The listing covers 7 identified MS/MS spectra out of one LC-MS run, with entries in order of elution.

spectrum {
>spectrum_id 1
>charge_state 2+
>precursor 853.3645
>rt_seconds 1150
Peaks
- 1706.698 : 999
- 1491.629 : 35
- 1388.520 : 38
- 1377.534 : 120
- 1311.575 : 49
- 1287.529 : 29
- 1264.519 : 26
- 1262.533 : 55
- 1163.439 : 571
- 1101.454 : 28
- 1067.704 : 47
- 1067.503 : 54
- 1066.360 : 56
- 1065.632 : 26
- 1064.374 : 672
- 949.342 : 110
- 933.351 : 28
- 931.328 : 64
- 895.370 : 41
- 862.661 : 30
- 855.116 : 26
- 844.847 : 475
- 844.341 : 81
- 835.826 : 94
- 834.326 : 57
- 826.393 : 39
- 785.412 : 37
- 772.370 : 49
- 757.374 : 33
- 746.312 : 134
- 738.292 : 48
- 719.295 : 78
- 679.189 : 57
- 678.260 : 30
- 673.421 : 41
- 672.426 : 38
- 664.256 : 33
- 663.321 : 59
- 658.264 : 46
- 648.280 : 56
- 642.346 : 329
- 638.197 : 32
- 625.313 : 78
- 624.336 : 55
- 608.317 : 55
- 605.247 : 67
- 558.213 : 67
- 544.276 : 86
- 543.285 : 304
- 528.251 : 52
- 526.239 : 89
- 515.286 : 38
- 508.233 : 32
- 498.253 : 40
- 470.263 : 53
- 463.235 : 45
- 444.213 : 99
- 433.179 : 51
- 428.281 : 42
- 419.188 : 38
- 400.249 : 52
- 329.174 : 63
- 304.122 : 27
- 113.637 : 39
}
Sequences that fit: {"SQLDVVDDDNGEDER": "90%"}
Formula: C66H104N20O33
Intensity explained: 52%
From protein: Fe2OG dioxygenase domain-containing protein (PDIGIT_LOCUS3307, A0A9W4U7I4)
Fragment ions: 1064.374 y9, 1163.439 y10, 844.847 precursor-NH3^2+, 642.346 b6, 543.285 b5, 1377.534 y12, 949.342 y8, 444.213 b4, 844.341 precursor-H2O^2+, 719.295 y6, 625.313 b6-NH3, 605.247 y5, 931.328 y8-H2O, 834.326 y7, 624.336 b6-H2O, 1262.533 y11, 419.188 y3, 757.374 b7, 1287.529 b12, 1101.454 b10

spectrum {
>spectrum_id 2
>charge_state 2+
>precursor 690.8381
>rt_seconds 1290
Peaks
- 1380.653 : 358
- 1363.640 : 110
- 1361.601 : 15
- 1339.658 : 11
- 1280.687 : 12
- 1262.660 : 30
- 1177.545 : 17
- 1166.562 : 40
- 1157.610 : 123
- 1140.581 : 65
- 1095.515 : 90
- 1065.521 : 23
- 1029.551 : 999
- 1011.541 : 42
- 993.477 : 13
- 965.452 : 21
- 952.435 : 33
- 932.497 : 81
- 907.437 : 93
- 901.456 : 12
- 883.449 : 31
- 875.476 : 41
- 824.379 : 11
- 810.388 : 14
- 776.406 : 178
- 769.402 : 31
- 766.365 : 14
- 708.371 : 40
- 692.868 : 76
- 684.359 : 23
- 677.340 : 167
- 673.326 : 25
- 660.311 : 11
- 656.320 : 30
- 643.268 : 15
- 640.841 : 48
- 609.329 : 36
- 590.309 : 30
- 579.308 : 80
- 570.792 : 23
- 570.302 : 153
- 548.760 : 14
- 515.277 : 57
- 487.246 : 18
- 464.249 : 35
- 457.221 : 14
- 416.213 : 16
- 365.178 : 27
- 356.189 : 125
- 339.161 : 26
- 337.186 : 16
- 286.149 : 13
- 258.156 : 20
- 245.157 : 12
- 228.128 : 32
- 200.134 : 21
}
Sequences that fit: {"WVSTPHWAPDGK": "90%"}
Formula: C65H89N17O17
Intensity explained: 18%
From protein: Dipeptidyl-peptidase V (PDIGIT_LOCUS14512, A0A9W4XWS1)
Fragment ions: 1380.653 precursor, 907.437 y8, 1095.515 y10, 673.326 y6, 965.452 b8, 258.156 a2, 487.246 y5, 1177.545 b10, 416.213 y4, 810.388 y7, 286.149 b2
Likely also present: TLTIQDSGIGM(+15.99)TK, 2+, precursor 690.85. Ions: 824.379 y8, 952.435 y9, 1065.521 y10, 1166.562 y11

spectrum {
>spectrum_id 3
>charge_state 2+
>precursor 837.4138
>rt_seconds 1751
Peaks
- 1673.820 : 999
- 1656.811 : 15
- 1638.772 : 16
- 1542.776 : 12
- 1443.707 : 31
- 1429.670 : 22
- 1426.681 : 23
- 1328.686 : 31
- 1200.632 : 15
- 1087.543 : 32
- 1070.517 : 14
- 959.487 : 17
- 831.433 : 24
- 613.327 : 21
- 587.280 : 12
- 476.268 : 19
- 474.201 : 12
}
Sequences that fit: {"MVDQLQQFAHEVTK": "99%"}
Formula: C73H116N20O23S
Intensity explained: 96%
From protein: histidine kinase (PDIGIT_LOCUS12871, A0A9W4XQ99)
Fragment ions: 1673.820 precursor, 1087.543 y9, 1328.686 y11, 1443.707 y12, 831.433 y7, 1426.681 b12, 613.327 y5, 476.268 y4, 959.487 y8, 1200.632 y10, 1070.517 y9-NH3, 1542.776 y13, 587.280 b5, 474.201 b4

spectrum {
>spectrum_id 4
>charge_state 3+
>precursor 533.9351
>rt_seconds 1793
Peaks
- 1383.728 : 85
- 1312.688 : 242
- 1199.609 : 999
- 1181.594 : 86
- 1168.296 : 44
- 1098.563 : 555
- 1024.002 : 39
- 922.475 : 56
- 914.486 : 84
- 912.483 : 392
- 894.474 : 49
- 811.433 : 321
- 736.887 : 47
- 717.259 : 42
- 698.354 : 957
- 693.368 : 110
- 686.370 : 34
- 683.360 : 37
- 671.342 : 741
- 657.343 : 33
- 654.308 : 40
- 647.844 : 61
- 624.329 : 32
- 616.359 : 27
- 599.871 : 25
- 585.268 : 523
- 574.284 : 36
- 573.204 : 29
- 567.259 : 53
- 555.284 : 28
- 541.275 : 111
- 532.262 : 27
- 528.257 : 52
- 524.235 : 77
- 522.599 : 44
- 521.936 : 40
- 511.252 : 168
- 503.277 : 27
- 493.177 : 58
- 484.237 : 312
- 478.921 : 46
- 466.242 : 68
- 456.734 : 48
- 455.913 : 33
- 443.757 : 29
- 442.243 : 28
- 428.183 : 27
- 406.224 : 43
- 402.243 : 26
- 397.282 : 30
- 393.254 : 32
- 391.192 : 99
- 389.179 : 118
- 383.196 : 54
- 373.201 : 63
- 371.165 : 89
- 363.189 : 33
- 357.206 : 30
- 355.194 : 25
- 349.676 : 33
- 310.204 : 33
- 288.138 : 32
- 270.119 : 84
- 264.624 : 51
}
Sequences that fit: {"ESAITWTILGHSER": "99%"}
Formula: C70H110N20O23
Intensity explained: 66%
From protein: Triosephosphate isomerase (PDIGIT_LOCUS14128, A0A9W4XWJ0)
Fragment ions: 1199.609 y10, 698.354 y6, 1098.563 y9, 585.268 y5, 912.483 y8, 811.433 y7, 484.237 b5-H2O, 1312.688 y11, 389.179 int TWT, 541.275 y9-NH3^2+, 391.192 y3, 1181.594 y10-H2O, 1383.728 y12, 647.844 y11-H2O^2+, 383.196 b4-H2O, 567.259 y5-H2O, 528.257 y4, 264.624 y4^2+, 894.474 y8-H2O, 406.224 y7^2+, 683.360 y12-H2O^2+, 349.676 y6^2+

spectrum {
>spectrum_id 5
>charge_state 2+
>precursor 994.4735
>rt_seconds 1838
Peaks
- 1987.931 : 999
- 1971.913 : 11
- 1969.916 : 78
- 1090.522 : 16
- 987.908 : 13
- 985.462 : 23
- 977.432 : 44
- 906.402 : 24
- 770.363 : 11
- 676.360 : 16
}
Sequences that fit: {"QLDALNDQLADDATEVEK": "90%"}
Formula: C82H134N22O35
Intensity explained: 92%
From protein: Uncharacterized protein (PDIGIT_LOCUS4824, A0A9W4XNP3)
Fragment ions: 1987.931 precursor, 977.432 y9, 906.402 y8, 985.462 precursor-H2O^2+, 676.360 y6, 1090.522 y10, 770.363 b7

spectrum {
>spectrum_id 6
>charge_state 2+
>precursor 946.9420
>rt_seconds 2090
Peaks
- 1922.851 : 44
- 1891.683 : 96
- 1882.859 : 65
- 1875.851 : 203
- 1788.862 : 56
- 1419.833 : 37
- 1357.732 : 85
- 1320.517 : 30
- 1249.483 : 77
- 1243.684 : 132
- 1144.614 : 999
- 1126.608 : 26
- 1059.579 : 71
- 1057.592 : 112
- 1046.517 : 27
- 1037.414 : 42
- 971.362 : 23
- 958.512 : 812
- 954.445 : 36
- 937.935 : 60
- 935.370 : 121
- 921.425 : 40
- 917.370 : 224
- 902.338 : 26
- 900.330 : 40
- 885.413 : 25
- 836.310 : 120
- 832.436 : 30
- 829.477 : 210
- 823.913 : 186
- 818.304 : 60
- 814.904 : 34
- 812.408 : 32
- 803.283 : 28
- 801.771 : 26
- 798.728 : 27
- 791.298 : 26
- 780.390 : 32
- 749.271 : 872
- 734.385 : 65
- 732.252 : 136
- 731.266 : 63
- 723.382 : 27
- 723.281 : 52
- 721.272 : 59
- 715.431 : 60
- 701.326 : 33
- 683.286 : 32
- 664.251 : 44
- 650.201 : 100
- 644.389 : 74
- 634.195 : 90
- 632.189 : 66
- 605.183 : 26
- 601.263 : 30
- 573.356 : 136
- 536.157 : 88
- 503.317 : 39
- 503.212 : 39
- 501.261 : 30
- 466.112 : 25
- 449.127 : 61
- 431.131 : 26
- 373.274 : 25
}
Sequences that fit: {"DMSDSNVSVENAAAEIIK": "99%"}
Formula: C77H129N21O32S
Intensity explained: 77%
From protein: PPM-type phosphatase domain-containing protein (PDIGIT_LOCUS5684, A0A9W4UAI0)
Fragment ions: 1144.614 y11, 749.271 b7, 958.512 y9, 917.370 b9-H2O, 829.477 y8, 823.913 y16^2+, 732.252 b7-NH3, 573.356 y5, 1243.684 y12, 935.370 b9, 836.310 b8, 1057.592 y10, 650.201 b6, 536.157 b5, 1357.732 y13, 1249.483 b12, 644.389 y6, 632.189 b6-H2O, 731.266 b7-H2O, 449.127 b4, 818.304 b8-H2O, 937.935 precursor-H2O^2+, 715.431 y7, 721.272 a7, 814.904 y16-H2O^2+, 780.390 y15^2+, 1320.517 b13, 1126.608 y11-H2O, 431.131 b4-H2O, 373.274 y3

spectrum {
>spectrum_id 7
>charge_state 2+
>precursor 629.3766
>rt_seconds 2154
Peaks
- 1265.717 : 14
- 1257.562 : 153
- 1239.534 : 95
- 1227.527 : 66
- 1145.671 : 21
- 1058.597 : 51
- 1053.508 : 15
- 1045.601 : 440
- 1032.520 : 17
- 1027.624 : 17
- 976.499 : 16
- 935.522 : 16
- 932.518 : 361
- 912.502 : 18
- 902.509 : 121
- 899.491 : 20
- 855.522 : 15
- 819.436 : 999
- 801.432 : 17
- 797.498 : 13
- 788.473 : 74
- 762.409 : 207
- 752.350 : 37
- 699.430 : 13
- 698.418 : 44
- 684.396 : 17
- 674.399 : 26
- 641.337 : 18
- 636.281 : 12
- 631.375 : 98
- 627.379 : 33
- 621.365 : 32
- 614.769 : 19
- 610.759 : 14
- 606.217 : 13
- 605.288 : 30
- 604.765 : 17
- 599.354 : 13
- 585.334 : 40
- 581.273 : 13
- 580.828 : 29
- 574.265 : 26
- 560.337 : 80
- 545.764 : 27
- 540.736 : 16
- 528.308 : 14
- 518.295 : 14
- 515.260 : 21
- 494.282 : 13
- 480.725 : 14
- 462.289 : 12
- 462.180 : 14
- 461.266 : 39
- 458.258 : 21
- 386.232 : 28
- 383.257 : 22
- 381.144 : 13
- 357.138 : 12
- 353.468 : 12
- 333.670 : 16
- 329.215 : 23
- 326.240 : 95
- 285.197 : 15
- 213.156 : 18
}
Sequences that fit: {"LVLLGMAVGSAVK": "99%"}
Formula: C57H104N14O15S
Intensity explained: 65%
From protein: Steroid 5-alpha reductase C-terminal domain-containing protein (PDIGIT_LOCUS2726, A0A9W4U6G8)
Fragment ions: 819.436 y9, 1045.601 y11, 932.518 y10, 762.409 y8, 631.375 y7, 326.240 b3, 560.337 y6, 698.418 b7, 461.266 y5, 627.379 b6, 386.232 y4-H2O, 458.258 y10-NH3^2+, 213.156 b2, 801.432 y9-H2O, 797.498 b8

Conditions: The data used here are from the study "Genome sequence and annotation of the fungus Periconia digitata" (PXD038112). Taxon: Periconia digitata. Proteomic data were generated to support genome annotation of the fungus Periconia digitata, grown in several liquid media. Mycelium proteins were extracted sequentially with different buffers and analysed by LC-MS/MS. Experimental condition: strain: Y3 (CNCM I-4278); material: mycelium. Peptides were generated by digestion with trypsin. The spectra were recorded on timsTOF Pro.